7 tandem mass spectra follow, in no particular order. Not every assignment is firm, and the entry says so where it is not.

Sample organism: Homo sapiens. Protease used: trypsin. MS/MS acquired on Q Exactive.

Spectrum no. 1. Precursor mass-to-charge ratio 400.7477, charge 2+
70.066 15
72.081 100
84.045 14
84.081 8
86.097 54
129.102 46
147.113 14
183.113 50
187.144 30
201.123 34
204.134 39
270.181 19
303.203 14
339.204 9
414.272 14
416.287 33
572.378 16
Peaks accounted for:
147.113,y1
204.134,y2
303.203,y3
416.287,y4
572.378,y6
129.102,y1-H2O
201.123,a2
270.181,internal-GVL
72.081,V immonium
84.045,E-H2O immonium
84.081,K-NH3 immonium
86.097,L/I immonium
Shortlist:
  EVGVLVGK (prob. 99%)
Formula: C36H65N9O11
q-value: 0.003
Observed mass: 799.481 Da
Peptide ends: one end was not made by the enzyme
Order not fixed by the main ion series: E1-V2, G3-V4

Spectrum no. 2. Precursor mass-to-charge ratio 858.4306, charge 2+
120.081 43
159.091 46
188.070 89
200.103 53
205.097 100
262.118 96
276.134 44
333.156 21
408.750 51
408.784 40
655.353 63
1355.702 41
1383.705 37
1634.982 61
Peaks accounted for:
205.097,y1
262.118,y2
333.156,y3
200.103,b2
655.353,b6
1383.705,b13
1355.702,a13
159.091,W immonium
Shortlist:
  AQEGLRPGTLC(cam)TVAGW (prob. 90%)
Formula: C74H118N22O23S
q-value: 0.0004
Observed mass: 1714.847 Da
Peptide ends: one end was not made by the enzyme
Order not fixed by the main ion series: A1-Q2, E3-R6, P7-V13

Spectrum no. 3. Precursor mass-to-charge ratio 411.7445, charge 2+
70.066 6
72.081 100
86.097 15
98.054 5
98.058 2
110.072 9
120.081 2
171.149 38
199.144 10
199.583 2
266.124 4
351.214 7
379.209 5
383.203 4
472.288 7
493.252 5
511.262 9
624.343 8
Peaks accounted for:
383.203,y3
511.262,y5
624.343,y6
199.144,b2
171.149,a2
266.124,internal-GAH
379.209,internal-LGAH
72.081,V immonium
86.097,L/I immonium
110.072,H immonium
Shortlist:
  VVLGAHNL (prob. 55%)
  other (prob. 45%)
Observed mass: 821.474 Da

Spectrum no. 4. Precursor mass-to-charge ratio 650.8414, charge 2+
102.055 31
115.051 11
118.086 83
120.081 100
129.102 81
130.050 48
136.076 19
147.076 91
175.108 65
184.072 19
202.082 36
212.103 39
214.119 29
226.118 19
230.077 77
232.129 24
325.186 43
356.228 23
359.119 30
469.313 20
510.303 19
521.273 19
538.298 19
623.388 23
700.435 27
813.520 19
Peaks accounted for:
118.086,y1
175.108,y2
232.129,y3
700.435,y7
813.520,y8
230.077,b2
359.119,b3
214.119,y3-H2O
202.082,a2
356.228,internal-LNK
469.313,internal-LNKL
102.055,E immonium
Shortlist:
  NDEELNKLLGGV (prob. 99%)
Formula: C55H93N15O21
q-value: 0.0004
Observed mass: 1299.668 Da
Peptide ends: one end was not made by the enzyme
Order not fixed by the main ion series: N1-D2, N6-L9

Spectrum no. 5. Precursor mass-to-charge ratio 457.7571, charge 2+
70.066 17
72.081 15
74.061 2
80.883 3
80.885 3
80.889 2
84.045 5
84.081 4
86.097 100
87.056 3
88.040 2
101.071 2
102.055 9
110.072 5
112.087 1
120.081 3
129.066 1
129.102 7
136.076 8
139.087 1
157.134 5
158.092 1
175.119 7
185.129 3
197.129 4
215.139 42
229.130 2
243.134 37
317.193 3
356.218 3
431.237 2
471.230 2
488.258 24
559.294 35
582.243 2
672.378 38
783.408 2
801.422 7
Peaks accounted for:
175.119,y1
317.193,y3
431.237,y4
488.258,y5
559.294,y6
672.378,y7
801.422,y8
243.134,b2
356.218,b3
158.092,y1-NH3
229.130,y2-NH3
471.230,y5-NH3
783.408,y8-H2O
215.139,a2
101.071,internal-AG-CO
129.066,internal-AG
157.134,internal-LA-CO
185.129,internal-LA
84.045,E-H2O immonium
86.097,L/I immonium
87.056,N immonium
102.055,E immonium
112.087,R-NH3 immonium
Shortlist:
  LELAGNAAR (prob. 99%)
Formula: C38H67N13O13
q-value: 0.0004
Observed mass: 913.500 Da
Peptide ends: one end was not made by the enzyme
Order not fixed by the main ion series: none

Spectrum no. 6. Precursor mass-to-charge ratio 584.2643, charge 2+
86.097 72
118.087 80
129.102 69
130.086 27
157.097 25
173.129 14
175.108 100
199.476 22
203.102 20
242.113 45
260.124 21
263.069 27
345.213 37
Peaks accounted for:
118.087,y1
175.108,y2
203.102,b2
260.124,b3
157.097,y2-H2O
242.113,b3-H2O
263.069,internal-M(ox)D
86.097,L/I immonium
Shortlist:
  TTGIVM(ox)DSGDGV (prob. 70%)
  other (prob. 30%)
Observed mass: 1166.514 Da

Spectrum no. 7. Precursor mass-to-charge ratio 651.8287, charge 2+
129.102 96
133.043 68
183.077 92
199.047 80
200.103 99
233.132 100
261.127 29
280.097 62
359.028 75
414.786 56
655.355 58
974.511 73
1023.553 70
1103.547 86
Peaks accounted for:
280.097,y2
974.511,y9
1103.547,y10
200.103,b2
655.355,b6
1023.553,b10
183.077,b2-NH3
133.043,C(cam) immonium
Shortlist:
  AQEGLRPGTLC(cam)T (prob. 90%)
Formula: C53H91N17O19S
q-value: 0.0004
Observed mass: 1301.643 Da
Peptide ends: one end was not made by the enzyme
Order not fixed by the main ion series: A1-Q2, G4-R6, P7-L10, C11-T12